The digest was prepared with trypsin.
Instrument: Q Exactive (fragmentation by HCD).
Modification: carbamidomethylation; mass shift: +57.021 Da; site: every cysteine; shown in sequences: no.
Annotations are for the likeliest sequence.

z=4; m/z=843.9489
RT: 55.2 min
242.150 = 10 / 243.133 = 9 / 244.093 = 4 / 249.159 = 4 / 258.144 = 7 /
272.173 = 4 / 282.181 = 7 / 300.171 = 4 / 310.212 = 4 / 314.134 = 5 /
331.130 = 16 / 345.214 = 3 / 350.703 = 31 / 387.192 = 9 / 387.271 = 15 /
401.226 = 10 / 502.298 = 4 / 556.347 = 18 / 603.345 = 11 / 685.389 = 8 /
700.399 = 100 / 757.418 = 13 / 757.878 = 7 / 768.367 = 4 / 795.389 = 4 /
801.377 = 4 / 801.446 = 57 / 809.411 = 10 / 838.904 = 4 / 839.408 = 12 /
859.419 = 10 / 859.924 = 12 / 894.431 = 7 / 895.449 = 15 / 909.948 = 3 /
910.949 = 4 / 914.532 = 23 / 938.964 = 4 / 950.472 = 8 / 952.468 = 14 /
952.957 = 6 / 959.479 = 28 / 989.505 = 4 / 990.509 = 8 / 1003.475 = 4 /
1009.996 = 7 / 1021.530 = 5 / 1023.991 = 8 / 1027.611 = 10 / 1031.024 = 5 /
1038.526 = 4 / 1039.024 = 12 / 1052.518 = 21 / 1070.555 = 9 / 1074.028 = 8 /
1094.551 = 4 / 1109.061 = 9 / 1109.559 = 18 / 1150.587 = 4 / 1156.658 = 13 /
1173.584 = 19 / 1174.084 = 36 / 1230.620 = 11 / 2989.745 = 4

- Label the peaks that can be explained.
  internal-IQ at 242.150 | internal-IE at 243.133 | internal-TVG at 258.144 | internal-WI-CO at 272.173 | b3-H2O at 282.181 | internal-WI at 300.171 | internal-PTD at 314.134 | y6++ at 350.703 | y3 at 387.271 | y7++ at 401.226 | y4 at 502.298 | y5 at 603.345 | y6 at 700.399 | internal-PEHYIQ at 768.367 | y7 at 801.446 | b8 at 809.411 | b15++ at 838.904 | b16++ at 895.449 | y8 at 914.532 | b17-H2O++ at 950.472 | b17++ at 959.479 | y9 at 1027.611 | b18++ at 1052.518 | b19++ at 1109.061 | b19++ M+1 at 1109.559 | b11 at 1150.587 | y10 at 1156.658 | b20++ at 1173.584 | b20++ M+1 at 1174.084

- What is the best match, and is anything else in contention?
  {"VTVGSVEHPMLPEHYIQWIELLTPTDVLR": "99%"}